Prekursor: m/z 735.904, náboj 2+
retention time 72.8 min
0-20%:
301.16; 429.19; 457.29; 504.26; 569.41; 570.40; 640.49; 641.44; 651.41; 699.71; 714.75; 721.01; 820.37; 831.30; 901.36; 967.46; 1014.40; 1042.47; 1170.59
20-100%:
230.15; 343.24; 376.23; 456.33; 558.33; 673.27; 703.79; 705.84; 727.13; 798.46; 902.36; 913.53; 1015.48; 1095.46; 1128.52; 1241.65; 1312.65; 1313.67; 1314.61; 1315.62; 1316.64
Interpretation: [TMT6plex]-AQEDFFQK[TMT6plex]
Confidence: very high, 99%
Runners-up: none close
Mods: a TMT 6/10/11-plex tag on the N-terminus and a TMT 6/10/11-plex tag on K8; Intensity explained: 44%; Backbone bonds with an ion: 7 of 7; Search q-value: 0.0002; Protein: Laforin (EPM2A, O95278); Location: 313-320; Neutral mass: 1469.793 Da
Identified fragments:
376.23 → y1
504.26 → y2
651.41 → y3
798.46 → y4
913.53 → y5
1042.47 → y6
1170.59 → y7
301.16 → b1
429.19 → b2
558.33 → b3
673.27 → b4
820.37 → b5
967.46 → b6
1095.46 → b7
727.13 → precursor-H2O++

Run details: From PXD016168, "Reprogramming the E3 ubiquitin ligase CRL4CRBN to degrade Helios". The sample originates from Homo sapiens. Experimental condition: run type: fraction series; strain: Jurkat; material: cells; health: T-cell acute lymphoblastic leukemia cell line; time: 4 hours; tmt channels: vehicle (DMSO) x3, ALV1 1 µM, ALV2 1 µM; fraction: 4. enzyme=trypsin. Setup: Orbitrap Fusion Lumos, CID. Fragments were measured at unit resolution, so match them within 0.5 m/z.